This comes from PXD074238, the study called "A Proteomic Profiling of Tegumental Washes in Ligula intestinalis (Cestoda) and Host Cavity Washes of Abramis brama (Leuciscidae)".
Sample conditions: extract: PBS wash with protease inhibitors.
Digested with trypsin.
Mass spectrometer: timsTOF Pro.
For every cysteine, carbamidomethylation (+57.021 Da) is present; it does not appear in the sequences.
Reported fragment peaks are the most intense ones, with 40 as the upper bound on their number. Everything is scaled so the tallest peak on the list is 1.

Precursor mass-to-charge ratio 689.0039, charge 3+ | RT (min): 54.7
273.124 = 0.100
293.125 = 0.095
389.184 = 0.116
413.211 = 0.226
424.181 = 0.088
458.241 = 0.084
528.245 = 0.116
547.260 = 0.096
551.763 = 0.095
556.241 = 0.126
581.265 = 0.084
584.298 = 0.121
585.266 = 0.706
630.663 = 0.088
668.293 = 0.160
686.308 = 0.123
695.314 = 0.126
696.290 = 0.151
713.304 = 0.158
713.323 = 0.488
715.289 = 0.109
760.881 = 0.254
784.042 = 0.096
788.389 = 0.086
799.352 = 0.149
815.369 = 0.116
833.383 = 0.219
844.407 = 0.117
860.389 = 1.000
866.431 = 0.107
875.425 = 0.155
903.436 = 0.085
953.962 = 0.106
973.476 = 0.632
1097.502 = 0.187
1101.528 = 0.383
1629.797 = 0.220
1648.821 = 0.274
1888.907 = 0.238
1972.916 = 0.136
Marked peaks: none
First choice: no confident match